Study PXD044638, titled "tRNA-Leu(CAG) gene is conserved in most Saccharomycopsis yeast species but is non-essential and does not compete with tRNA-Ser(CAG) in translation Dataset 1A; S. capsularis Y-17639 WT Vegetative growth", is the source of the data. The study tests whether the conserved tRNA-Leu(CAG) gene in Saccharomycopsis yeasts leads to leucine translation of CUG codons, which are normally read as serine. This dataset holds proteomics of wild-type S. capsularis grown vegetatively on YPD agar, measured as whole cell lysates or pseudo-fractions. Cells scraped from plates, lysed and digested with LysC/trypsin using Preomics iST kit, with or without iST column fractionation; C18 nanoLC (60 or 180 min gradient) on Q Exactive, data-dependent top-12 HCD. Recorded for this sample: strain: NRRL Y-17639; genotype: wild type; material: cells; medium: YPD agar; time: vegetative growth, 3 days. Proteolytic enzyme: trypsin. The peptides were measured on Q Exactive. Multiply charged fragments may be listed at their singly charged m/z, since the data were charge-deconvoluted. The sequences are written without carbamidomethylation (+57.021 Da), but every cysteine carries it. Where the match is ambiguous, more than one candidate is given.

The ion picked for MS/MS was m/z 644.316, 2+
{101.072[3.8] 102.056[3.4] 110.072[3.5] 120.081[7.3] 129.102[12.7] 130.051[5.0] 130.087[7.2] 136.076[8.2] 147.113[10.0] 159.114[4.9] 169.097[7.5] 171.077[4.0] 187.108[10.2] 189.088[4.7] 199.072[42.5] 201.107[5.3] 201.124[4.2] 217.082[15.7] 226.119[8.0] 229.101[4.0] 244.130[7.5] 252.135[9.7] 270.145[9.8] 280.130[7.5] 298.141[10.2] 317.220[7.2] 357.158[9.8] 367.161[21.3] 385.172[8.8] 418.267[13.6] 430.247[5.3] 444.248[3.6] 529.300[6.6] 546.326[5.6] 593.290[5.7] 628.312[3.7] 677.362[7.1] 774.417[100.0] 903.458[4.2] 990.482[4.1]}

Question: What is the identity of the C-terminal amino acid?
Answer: Lysine (K)

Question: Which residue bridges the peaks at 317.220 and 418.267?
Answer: Gap: 101.047 | Match: threonine (T) | Residue mass: 101.048

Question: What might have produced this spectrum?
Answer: [-17.0265]-QSVSEPMQTGLK
How sure: secure, 99%

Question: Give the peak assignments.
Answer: [(147.113, "y1+"), (317.220, "y3+"), (418.267, "y4+"), (546.326, "y5+"), (677.362, "y6+"), (774.417, "y7+"), (903.458, "y8+"), (199.072, "b2+"), (298.141, "b3+"), (385.172, "b4+"), (129.102, "y1-H2O+"), (130.087, "y1-NH3+"), (529.300, "y5-NH3+"), (280.130, "b3-H2O+"), (367.161, "b4-H2O+"), (171.077, "a2+"), (270.145, "a3+"), (159.114, "internal SV-CO"), (169.097, "internal SV-H2O"), (187.108, "internal SV"), (189.088, "internal SE-CO"), (201.107, "internal PM-CO"), (217.082, "internal SE"), (229.101, "internal PM"), (357.158, "internal PMQ"), (628.312, "internal PMQTGL"), (101.072, "immonium Q"), (102.056, "immonium E")]

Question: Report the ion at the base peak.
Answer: m/z 774.417 is due to y7+, that is, the last 7 residues (PMQTGLK), charge 1+.